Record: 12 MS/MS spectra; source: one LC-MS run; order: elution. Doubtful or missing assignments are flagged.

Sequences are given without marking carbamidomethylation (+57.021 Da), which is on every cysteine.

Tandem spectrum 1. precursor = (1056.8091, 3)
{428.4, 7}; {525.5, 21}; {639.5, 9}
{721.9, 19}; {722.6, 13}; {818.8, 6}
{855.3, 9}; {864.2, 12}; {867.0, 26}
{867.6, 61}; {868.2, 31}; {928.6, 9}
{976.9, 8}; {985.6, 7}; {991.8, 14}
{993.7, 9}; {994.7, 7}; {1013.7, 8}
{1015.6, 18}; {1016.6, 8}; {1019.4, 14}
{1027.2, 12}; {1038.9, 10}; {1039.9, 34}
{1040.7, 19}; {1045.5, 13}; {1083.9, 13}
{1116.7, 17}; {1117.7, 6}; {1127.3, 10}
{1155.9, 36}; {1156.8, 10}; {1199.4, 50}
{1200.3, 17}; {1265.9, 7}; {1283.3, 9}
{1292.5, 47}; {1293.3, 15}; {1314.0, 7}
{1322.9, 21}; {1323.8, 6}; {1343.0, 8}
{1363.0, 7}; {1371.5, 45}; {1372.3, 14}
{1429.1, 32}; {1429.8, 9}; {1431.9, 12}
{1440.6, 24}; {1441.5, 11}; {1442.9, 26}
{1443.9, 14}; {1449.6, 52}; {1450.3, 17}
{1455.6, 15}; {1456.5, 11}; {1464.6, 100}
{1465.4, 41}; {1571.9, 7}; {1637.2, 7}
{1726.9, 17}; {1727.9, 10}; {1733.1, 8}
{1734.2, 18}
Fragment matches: y26^2 1464.6, y13-NH3 1440.6, y15^2 or b15^2 855.3, y13-NH3 iso1 1441.5
Putative IDs:
* THTGEKPCKSQDSDHPPSHDTQPGEHQK with an M+3 precursor, 40%
* something else, 60%
Precursor neutral mass: 3167.405 Da (M+3 peak)

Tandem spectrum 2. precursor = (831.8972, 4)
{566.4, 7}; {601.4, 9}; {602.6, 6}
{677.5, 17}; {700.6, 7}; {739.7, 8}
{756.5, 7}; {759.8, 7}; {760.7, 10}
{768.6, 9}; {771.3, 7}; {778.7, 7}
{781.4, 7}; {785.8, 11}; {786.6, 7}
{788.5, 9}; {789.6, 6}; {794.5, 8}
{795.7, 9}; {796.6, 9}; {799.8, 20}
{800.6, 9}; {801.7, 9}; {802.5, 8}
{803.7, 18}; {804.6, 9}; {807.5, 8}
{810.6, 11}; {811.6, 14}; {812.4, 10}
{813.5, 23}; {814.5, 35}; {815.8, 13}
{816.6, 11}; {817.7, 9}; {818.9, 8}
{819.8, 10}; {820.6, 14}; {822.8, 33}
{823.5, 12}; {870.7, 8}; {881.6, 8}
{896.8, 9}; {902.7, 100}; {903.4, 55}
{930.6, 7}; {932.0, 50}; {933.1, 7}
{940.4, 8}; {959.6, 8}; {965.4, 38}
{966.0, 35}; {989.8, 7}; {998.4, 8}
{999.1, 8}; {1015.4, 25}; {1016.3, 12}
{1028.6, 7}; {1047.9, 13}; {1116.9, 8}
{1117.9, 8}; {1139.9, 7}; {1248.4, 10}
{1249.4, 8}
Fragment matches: y18^2 1015.4, y22^2 1248.4, y24^3 902.7, y26^3 965.4
Putative IDs:
* SPFVTSPISMTM[Oxidation]PPHGSLQGYQTYGHFPSR with an M+1 precursor, 25%
* SPFVTSPISM[Oxidation]TMPPHGSLQGYQTYGHFPSR with an M+1 precursor, 10%
* something else, 65%
Localization is not certain.
Precursor neutral mass: 3323.560 Da (M+1 peak)

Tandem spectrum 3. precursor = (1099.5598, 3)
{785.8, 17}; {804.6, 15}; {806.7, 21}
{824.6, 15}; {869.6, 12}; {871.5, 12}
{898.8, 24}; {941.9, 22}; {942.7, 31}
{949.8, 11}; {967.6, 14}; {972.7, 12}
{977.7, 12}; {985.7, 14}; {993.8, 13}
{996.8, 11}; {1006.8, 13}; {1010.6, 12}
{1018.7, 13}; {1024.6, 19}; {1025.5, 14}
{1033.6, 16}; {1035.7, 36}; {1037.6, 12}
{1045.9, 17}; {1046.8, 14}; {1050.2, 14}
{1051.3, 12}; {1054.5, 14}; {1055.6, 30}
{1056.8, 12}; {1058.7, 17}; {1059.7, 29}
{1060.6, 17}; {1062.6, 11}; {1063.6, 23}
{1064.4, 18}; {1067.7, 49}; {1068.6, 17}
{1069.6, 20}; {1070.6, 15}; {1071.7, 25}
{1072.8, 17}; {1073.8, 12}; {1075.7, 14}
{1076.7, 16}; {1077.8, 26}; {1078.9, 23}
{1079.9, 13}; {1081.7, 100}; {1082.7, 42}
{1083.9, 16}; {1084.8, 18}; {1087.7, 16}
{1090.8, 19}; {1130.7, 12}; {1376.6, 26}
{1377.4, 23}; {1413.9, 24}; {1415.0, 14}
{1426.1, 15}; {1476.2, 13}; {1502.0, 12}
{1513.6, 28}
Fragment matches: y7 871.5, y8 972.7, y9 1059.7, y10 1130.7, y16^2 898.8, y17^2 941.9, y20^2 1084.8, y26^2 1426.1, b13 1413.9, y9 iso1 1060.6, b13 iso1 1415.0
Putative IDs:
* M[Oxidation]QAVVPLNKMTAISPEPQTLASTEQNEVPR with an M+1 precursor, 35%
* M[Oxidation]QAVVPLNKMTAISPEPQ[Deamidated]TLASTEQNEVPR, 25%
* something else, 40%
A deamidated peptide is hard to tell from a heavier isotope of the unmodified one.
Precursor neutral mass: 3295.658 Da (M+1 peak)

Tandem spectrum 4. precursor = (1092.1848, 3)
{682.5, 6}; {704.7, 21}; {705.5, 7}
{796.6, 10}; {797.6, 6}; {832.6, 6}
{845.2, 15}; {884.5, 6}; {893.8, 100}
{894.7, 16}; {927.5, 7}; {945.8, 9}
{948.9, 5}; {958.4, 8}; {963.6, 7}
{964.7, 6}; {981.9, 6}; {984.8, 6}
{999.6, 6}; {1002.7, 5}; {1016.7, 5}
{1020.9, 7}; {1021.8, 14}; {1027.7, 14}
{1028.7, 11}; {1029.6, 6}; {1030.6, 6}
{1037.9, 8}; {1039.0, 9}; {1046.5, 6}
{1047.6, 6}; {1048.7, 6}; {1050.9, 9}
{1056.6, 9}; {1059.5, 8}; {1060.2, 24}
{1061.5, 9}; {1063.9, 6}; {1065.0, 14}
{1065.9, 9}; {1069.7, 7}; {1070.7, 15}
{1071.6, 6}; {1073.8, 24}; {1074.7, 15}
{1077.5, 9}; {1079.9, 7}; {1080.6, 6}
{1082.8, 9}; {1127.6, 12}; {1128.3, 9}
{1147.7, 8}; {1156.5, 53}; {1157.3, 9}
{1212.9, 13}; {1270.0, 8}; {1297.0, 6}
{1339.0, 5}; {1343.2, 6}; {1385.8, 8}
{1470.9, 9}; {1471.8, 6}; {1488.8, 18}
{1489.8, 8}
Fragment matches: y12^2 704.7, y14^2 796.6, y15^2 845.2, y16^2 893.8, y17^2 958.4, y19^2 1050.9, y21^2 1128.3, y22^2 1156.5, y23^2 1212.9, y25^2 1343.2, b8 963.6, b10 1077.5, y22-H2O^2 1147.7, b10-H2O 1059.5
Putative IDs:
* ETTEEM[Oxidation]LLGGPGQ[Deamidated]EPPPSPSLDDYVRSISR, 30%
* something else, 70%
Precursor neutral mass: 3273.533 Da

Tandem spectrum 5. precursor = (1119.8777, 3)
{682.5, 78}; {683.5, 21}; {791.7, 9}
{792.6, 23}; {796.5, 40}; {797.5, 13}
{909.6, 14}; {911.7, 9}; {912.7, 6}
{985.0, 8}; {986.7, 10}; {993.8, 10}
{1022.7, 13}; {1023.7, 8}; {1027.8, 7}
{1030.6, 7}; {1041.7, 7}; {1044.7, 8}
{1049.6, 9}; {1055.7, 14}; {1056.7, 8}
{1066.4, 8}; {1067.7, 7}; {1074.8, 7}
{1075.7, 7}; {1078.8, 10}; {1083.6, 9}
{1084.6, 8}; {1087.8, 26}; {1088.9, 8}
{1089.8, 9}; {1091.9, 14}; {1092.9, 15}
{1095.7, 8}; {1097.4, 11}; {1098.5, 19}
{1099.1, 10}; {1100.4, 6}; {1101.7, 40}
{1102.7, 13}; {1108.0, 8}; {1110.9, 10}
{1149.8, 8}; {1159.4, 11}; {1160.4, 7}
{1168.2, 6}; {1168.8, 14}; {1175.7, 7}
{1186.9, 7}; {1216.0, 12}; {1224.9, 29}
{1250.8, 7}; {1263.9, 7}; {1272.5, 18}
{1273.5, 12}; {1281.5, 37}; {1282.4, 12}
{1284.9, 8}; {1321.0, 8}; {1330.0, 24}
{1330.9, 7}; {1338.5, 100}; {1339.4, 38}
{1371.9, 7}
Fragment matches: y6 682.5, y7 796.5, y8 909.6, y9 1022.7, y11 1284.9, y12 1371.9, y19^2 1098.5, b20^2 1168.8, b22^2 1281.5, b23^2 1338.5, y6 iso1 683.5, y7 iso1 797.5, y9 iso1 1023.7
Putative IDs:
* VNLGYLQDEMNDHQN[Deamidated]TLSYVLINPPPDTR, 15%
* VN[Deamidated]LGYLQDEMNDHQNTLSYVLINPPPDTR, 15%
* VNLGYLQDEMNDHQ[Deamidated]NTLSYVLINPPPDTR, 15%
* VNLGYLQDEMNDHQNTLSYVLINPPPDTR with an M+1 precursor, 15%
* something else, 40%
Precursor neutral mass: 3356.611 Da

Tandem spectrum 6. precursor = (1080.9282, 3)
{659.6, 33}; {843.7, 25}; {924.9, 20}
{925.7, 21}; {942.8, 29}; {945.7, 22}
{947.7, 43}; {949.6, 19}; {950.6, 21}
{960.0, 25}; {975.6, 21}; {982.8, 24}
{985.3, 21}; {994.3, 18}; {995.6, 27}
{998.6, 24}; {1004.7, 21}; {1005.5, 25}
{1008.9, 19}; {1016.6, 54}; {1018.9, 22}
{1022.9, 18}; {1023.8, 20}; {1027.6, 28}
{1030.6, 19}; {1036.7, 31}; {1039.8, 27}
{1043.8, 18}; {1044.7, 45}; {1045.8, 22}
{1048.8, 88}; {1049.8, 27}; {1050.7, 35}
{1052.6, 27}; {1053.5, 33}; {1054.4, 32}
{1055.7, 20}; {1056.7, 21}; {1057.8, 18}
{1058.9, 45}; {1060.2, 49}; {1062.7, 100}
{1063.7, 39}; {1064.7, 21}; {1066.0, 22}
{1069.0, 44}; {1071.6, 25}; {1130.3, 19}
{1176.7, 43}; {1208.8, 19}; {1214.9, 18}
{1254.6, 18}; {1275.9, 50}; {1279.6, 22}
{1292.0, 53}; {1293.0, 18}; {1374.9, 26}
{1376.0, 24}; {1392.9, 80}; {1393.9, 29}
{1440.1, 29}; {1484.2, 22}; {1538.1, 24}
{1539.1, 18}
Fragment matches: y10 1176.7, y11 1275.9, y12 1374.9, y13 1538.1, y20^2 1130.3, y23^2 1292.0, y26^2 1440.1, y28^3 1016.6, y29^3 1048.8, b7 659.6, b10 982.8, b12 1208.8, b13 1279.6, b14 1392.9, b28^2 1484.2, y12 iso1 1376.0, b14 iso1 1393.9, y13 iso1 1539.1
Putative IDs:
* PPPAPAQPPEPEALPTIYVVTPTYARLVQK, 90%
Modifications: none | Precursor neutral mass: 3239.763 Da

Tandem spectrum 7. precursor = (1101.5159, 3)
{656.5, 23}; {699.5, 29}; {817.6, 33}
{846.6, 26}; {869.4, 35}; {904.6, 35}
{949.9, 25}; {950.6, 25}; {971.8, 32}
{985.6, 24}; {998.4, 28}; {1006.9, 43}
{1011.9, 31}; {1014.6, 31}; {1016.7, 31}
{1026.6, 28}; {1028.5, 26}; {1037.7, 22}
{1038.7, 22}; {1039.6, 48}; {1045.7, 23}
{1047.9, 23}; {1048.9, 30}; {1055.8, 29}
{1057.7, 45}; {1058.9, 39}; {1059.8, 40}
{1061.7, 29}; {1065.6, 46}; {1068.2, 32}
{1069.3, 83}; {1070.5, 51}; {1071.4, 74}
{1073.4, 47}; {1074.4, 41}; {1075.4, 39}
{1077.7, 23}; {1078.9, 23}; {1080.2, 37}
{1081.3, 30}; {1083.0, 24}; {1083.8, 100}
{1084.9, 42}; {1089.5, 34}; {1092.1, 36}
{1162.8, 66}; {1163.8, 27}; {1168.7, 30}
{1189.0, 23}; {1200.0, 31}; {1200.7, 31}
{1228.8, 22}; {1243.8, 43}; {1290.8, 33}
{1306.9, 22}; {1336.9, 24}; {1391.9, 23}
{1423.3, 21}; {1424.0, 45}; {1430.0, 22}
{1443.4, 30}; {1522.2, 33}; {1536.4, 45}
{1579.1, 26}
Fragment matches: y7 846.6, y10 1162.8, y11 1290.8, b12^2 656.5, b18^2 1006.9, b19^2 1071.4, b22^2 1228.8, b24^2 1336.9, b25^2 1430.0, b27^2 1522.2, b28^2 1579.1
Putative IDs:
* RFGADVTCGEM[Oxidation]AVCTN[Deamidated]LLQGQMSEWALLK, 50%
* RFGADVTCGEM[Oxidation]AVCTNLLQ[Deamidated]GQMSEWALLK, 10%
* RFGADVTCGEM[Oxidation]AVCTNLLQGQ[Deamidated]MSEWALLK, 10%
* R[Deamidated]FGADVTCGEM[Oxidation]AVCTNLLQGQMSEWALLK, 5%
* something else, 25%
Localization is not certain.
Precursor neutral mass: 3301.526 Da

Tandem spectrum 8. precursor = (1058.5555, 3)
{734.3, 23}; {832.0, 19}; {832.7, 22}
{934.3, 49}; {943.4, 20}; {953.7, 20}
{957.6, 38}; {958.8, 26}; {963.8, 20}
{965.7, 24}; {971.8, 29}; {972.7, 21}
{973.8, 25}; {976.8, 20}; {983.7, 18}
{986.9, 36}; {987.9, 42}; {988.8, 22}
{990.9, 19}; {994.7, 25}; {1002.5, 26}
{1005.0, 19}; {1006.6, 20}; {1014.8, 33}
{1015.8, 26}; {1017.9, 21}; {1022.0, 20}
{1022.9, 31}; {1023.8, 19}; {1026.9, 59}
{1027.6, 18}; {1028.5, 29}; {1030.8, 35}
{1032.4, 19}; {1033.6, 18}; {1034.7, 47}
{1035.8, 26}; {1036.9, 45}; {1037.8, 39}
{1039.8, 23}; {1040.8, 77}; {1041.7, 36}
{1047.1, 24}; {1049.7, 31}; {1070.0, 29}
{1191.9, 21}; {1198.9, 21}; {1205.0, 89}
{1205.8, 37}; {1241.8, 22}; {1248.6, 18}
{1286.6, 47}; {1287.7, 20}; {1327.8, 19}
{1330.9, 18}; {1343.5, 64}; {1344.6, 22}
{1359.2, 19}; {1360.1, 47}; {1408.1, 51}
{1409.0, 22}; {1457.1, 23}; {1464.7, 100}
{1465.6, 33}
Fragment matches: y11 1241.8, y15^2 832.0, y17^2 934.3, y18^2 990.9, y20^2 1070.0, y23^2 1205.0, y24^2 1286.6, y25^2 1343.5, y26^2 1408.1, y27^2 1464.7, y27^3 976.8
Putative IDs:
* VM[Oxidation]LENYGNVASLGFPVPKPELISQLEQGK, 70%
* something else, 30%
Precursor neutral mass: 3172.645 Da

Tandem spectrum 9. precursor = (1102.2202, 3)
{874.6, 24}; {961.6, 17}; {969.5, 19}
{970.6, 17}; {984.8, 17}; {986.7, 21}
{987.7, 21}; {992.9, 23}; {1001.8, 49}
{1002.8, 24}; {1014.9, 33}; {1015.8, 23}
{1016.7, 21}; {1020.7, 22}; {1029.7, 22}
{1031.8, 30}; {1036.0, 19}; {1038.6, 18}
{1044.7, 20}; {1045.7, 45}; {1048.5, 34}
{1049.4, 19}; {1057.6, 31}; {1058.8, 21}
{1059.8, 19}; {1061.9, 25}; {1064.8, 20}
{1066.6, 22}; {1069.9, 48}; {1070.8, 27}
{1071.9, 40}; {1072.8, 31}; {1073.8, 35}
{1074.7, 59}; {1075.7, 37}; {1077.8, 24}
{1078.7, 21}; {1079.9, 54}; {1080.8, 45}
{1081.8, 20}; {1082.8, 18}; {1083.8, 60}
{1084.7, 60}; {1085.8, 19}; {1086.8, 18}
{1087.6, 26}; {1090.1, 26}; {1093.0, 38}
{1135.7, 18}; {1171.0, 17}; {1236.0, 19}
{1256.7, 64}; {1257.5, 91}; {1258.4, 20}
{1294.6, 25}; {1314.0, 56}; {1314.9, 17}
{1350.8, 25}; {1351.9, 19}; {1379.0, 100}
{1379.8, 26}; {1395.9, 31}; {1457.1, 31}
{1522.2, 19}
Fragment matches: y8 874.6, y10 1074.7, y20^2 1079.9, y23^2 1257.5, y24^2 1350.8, y25^2 1379.0, y27^2 1457.1, y28^3 1014.9, y10 iso1 1075.7
Putative IDs:
* VYEGVGWNIQGVHTQGYN[Deamidated]NISLGFAFFGTK, 25%
* VYEGVGWNIQGVHTQGYNNISLGFAFFGTK with an M+1 precursor, 20%
* VYEGVGWNIQGVHTQGYNN[Deamidated]ISLGFAFFGTK, 20%
* VYEGVGWNIQGVHTQ[Deamidated]GYNNISLGFAFFGTK, 5%
* something else, 30%
A deamidated peptide is hard to tell from a heavier isotope of the unmodified one.
Precursor neutral mass: 3303.639 Da

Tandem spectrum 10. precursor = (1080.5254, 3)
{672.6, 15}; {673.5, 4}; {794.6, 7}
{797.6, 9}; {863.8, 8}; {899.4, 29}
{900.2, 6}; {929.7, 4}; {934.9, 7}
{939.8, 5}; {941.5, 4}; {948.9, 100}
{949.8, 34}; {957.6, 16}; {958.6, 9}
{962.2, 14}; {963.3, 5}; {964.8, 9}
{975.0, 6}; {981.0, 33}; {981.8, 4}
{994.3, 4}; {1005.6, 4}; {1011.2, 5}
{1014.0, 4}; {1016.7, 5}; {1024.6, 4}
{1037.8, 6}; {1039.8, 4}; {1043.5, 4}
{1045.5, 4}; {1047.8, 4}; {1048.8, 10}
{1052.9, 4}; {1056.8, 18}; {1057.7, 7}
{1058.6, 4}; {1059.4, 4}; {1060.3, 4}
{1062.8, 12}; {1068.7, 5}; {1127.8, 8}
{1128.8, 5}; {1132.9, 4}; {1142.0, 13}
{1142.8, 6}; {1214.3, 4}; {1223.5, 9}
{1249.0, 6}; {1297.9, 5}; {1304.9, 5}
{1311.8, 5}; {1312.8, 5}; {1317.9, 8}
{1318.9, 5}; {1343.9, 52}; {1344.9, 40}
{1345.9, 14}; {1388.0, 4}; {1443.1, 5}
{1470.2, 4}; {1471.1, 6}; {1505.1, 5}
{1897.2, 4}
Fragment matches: y7 794.6, y8 957.6, y9 1056.8, y10 1127.8, y23^2 1304.9, b12 1311.8, b21^2 1142.0, b22^2 1223.5, b27^2 1505.1, y8 iso1 958.6, y9 iso1 1057.7, y10 iso1 1128.8, b12 iso1 1312.8
Putative IDs:
* AATFQLPGHQEMPLTFQ[Deamidated]DVAVYFSQAEGR, 35%
* AATFQLPGHQ[Deamidated]EMPLTFQDVAVYFSQAEGR, 15%
* AATFQLPGHQEMPLTFQDVAVYFSQAEGR with an M+1 precursor, 10%
* AATFQ[Deamidated]LPGHQEMPLTFQDVAVYFSQAEGR, 5%
* something else, 35%
Precursor neutral mass: 3238.554 Da

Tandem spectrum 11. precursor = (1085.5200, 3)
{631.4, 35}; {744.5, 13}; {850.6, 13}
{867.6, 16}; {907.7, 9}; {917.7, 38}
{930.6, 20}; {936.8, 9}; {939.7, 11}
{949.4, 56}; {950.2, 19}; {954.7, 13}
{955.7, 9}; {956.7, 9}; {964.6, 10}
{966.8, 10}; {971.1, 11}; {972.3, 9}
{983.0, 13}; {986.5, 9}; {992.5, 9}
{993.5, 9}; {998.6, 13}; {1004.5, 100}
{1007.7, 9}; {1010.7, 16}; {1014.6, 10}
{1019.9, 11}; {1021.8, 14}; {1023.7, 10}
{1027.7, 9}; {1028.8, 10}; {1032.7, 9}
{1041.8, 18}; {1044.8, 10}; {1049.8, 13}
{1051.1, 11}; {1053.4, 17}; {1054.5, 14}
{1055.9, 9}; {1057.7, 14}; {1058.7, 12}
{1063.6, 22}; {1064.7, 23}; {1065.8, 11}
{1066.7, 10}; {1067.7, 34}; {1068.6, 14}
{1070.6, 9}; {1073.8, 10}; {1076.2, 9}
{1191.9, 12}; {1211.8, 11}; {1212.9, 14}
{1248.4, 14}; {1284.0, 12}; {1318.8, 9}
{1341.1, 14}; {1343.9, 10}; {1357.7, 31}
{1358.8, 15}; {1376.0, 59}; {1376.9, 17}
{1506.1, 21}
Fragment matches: y8 1064.7, y9 1211.8, y16^2 949.4, y21^2 1212.9, y22^2 1248.4, y24^2 1341.1, y25^2 1376.0, b7 631.4, b11 986.5, b14 1357.7, y8 iso1 1065.8, b14 iso1 1358.8
Putative IDs:
* AACAEAGQAGVHAYPSGSPFLFWEQYLGLR with an M+1 precursor, 15%
* AACAEAGQAGVHAYPSGSPFLFWEQ[Deamidated]YLGLR, 15%
* something else, 70%
Precursor neutral mass: 3253.538 Da (M+1 peak)

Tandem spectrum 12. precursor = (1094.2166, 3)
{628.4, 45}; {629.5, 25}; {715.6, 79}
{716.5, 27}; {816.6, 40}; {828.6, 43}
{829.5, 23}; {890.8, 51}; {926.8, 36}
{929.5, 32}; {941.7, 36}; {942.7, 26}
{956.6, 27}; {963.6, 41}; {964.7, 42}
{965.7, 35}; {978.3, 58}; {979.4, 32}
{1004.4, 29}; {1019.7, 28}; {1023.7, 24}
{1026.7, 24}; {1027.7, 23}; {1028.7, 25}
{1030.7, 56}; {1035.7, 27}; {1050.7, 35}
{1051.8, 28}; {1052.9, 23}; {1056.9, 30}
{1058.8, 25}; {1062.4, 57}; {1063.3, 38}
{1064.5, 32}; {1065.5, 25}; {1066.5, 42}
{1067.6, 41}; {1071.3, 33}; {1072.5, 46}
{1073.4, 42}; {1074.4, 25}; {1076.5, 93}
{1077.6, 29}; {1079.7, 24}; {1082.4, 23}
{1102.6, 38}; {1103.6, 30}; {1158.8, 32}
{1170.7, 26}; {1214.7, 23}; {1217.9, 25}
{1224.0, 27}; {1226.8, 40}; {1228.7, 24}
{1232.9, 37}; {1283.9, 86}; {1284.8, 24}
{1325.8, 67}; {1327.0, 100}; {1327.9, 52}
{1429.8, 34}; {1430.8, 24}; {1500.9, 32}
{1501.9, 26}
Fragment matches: y5 628.4, y6 715.6, y7 828.6, y8 941.7, y10 1228.7, y11 1325.8, y15^2 890.8, b9 1004.4, b21^2 1170.7, b23^2 1283.9, y6 iso1 716.5, y7 iso1 829.5, y8 iso1 942.7
Putative IDs:
* SSYDAQ[Deamidated]THLVPMVAPDELPTWILSPQDLR, 70%
* something else, 30%
Precursor neutral mass: 3279.628 Da

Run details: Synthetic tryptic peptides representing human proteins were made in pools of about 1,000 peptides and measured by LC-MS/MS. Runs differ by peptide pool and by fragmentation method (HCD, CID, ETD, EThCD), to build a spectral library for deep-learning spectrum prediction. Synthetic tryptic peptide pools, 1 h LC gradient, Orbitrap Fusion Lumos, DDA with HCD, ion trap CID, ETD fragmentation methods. Spectra were acquired by CID fragmentation. Fragment masses are of low resolution, good to about 0.5 m/z. Sample: chemically synthesised peptides.